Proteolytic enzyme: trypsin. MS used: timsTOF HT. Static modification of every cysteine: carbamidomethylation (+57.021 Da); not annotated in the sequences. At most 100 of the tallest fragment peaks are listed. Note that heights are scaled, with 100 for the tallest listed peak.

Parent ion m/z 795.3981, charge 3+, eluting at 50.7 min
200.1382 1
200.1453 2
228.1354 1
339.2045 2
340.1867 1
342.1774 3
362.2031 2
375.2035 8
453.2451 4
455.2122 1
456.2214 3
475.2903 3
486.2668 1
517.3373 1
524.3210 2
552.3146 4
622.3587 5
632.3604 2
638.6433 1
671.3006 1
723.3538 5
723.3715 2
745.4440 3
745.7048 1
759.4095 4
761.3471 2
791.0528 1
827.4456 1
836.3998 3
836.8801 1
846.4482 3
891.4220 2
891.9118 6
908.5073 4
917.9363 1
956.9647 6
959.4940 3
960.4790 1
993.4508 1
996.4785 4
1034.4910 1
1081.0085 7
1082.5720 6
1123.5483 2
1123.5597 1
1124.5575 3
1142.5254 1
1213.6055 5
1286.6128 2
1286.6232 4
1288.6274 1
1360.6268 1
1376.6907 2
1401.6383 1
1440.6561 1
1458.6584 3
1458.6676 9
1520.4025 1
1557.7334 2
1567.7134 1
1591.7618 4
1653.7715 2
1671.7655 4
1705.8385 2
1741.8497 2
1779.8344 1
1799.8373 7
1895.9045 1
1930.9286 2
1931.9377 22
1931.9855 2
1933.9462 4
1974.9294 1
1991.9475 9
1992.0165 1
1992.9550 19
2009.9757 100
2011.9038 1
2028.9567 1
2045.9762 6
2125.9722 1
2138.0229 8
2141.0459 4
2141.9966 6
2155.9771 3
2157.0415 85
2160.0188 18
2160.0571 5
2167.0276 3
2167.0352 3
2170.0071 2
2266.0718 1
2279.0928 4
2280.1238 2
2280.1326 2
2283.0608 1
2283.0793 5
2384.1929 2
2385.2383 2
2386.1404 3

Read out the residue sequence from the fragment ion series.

The precursor m/z of 795.3981 at charge 3+ translates to a neutral mass of 2383.172 Da.

y ions read from the C-terminal end; the starting point is water plus a proton (19.018):
y(n) 362.2031: +343.1853 = a gap, not read here
y(n) 475.2903: +113.0872 = L/I
y(n) 622.3587: +147.0684 = F
y(n) 759.4095: +137.0508 = H
y(n) 846.4482: +87.0387 = S
y(n) 960.4790: +114.0308 = N
y(n) 1123.5483: +163.0693 = Y
y(n) 1286.6128: +163.0645 = Y
y(n) 1401.6383: +115.0255 = D
y(n) 1458.6676: +57.0293 = G
y(n) 1557.7334: +99.0658 = V
y(n) 1671.7655: +114.0321 = N
y(n) 1799.8373: +128.0718 = Q
y(n) 2009.9757: +210.1384 = possibly L/I + P
y(n) 2157.0415: +147.0658 = F
Remainder from the last y ion to MH+: 227.14 = possibly A + R, or L/I + N, or Q + V

The b series goes from the N-terminus, and its starting value is a proton (1.007):
b2 228.1354: +227.1281 = possibly A + R, or L/I + N, or Q + V
b3 375.2035: +147.0681 = F
b(n) 827.4456: +452.2421 = a gap, not read here

Combined: [227.1281 Da]F[210.1384 Da]QNVGDYYNSHFL[343.1853 Da]. These steps give only the mass of each gap. Leu and Ile weigh the same, so both are written L.

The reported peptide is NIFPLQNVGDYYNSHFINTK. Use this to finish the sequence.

- NI: calculated 227.127, observed 227.1281
- PL: calculated 210.137, observed 210.1384
- NTK: calculated 343.186, observed 343.1853
The peptide's calculated mass is 2383.160 Da.

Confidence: near certain
Assignments:
| m/z | ion |
|---|---|
| 200.1382 | a2 |
| 228.1354 | b2 |
| 339.2045 | int PLQ |
| 362.2031 | y3 |
| 375.2035 | b3 |
| 453.2451 | int PLQN |
| 475.2903 | y4 |
| 552.3146 | int PLQNV |
| 622.3587 | y5 |
| 759.4095 | y6 |
| 827.4456 | b7 |
| 836.3998 | y14(2+) |
| 846.4482 | y7 |
| 891.4220 | y15-H2O(2+) |
| 891.9118 | y15-NH3(2+) |
| 908.5073 | b8-H2O |
| 956.9647 | y16(2+) |
| 960.4790 | y8 |
| 996.4785 | y17-H2O(2+) |
| 1123.5483 | y9 |
| 1124.5575 | y9 13C |
| 1286.6128 | y10 |
| 1401.6383 | y11 |
| 1440.6561 | y12-H2O |
| 1458.6676 | y12 |
| 1557.7334 | y13 |
| 1653.7715 | y14-H2O |
| 1671.7655 | y14 |
| 1799.8373 | y15 |
| 1895.9045 | y16-NH3 |
| 1991.9475 | y17-H2O |
| 1992.9550 | y17-NH3 |
| 2009.9757 | y17 |
| 2157.0415 | y18 |
Likely also present: NINNPEIDTYMSSYIDELKK (3+), giving b3 342.1774, b4 456.2214, y4 517.3373, y5 632.3604, y6 745.4440, y9 1082.5720, y14 1705.8385, y16 1931.9377, y17 2045.9762, y18 2160.0188